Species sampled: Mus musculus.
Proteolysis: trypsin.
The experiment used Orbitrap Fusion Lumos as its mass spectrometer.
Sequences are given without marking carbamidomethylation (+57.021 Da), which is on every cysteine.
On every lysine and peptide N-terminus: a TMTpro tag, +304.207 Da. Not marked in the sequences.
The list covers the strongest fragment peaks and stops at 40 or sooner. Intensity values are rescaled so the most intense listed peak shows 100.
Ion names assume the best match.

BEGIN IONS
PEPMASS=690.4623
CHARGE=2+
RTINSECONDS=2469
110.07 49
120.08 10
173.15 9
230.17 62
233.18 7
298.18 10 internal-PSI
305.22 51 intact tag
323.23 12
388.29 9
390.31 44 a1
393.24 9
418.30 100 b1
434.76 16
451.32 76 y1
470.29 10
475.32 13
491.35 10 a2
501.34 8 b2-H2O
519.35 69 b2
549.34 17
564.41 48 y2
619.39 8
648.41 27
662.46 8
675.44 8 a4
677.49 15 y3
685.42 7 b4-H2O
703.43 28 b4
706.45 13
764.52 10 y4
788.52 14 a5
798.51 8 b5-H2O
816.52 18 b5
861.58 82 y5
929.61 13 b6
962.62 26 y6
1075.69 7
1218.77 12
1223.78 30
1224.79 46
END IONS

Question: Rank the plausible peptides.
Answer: LTPSILK [secure]

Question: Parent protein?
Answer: Clavesin-1 (Clvs1, Q9D4C9), residues 197 to 203; it is shared, with other genes numbering 1.